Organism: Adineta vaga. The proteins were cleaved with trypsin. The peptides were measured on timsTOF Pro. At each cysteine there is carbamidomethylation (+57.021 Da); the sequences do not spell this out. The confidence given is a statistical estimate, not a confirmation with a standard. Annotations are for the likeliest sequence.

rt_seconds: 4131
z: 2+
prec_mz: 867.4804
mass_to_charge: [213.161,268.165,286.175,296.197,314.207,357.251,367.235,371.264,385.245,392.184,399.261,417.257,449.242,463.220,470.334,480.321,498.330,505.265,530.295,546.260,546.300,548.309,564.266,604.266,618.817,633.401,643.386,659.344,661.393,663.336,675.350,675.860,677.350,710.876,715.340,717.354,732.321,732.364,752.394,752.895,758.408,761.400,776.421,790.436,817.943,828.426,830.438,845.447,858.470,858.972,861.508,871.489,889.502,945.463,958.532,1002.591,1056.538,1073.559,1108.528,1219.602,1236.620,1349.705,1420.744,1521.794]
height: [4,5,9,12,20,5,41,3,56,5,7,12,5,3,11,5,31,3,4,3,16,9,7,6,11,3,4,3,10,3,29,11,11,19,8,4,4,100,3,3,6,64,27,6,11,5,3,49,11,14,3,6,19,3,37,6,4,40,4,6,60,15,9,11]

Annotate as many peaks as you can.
[(417.26, "y3"), (546.30, "y4"), (732.36, "y6"), (845.45, "y7"), (958.53, "y8"), (1073.56, "y9"), (1236.62, "y10"), (618.82, "y10(2+)"), (1349.71, "y11"), (1420.74, "y12"), (710.88, "y12(2+)"), (1521.79, "y13"), (761.40, "y13(2+)"), (817.94, "y14(2+)"), (213.16, "b2"), (314.21, "b3"), (385.25, "b4"), (498.33, "b5"), (661.39, "b6"), (776.42, "b7"), (889.50, "b8"), (1002.59, "b9"), (715.34, "y6-NH3"), (828.43, "y7-NH3"), (1056.54, "y9-NH3"), (1219.60, "y10-NH3"), (752.39, "y13-H2O(2+)"), (296.20, "b3-H2O"), (367.24, "b4-H2O"), (480.32, "b5-H2O"), (643.39, "b6-H2O"), (758.41, "b7-H2O"), (871.49, "b8-H2O"), (357.25, "a4"), (470.33, "a5"), (633.40, "a6"), (861.51, "a8"), (858.47, "parent-H2O(2+)"), (268.17, "int. ITA-H2O"), (286.18, "int. ITA"), (392.18, "int. IYD"), (399.26, "int. ITAI"), (449.24, "int. TAIY"), (463.22, "int. AIYD"), (505.27, "int. IYDL"), (752.90, "y13-H2O(2+) iso1"), (858.97, "parent-H2O(2+) iso1")]

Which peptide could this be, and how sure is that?
#1 VITAIYDLLGEENRK [near certain]

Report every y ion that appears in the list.
y3, y4, y6, y7, y8, y9, y10, y11, y12, y13 and y14.

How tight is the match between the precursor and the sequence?
By calculation the m/z is 867.4753, which means an error of +5.9 ppm.

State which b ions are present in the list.
b2, b3, b4, b5, b6, b7, b8 and b9.

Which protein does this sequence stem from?
EF-hand domain-containing protein (EDS130_LOCUS6773, A0A813VK64, Adineta ricciae), residues 129 to 143; the same sequence is also encoded elsewhere (other genes: 8).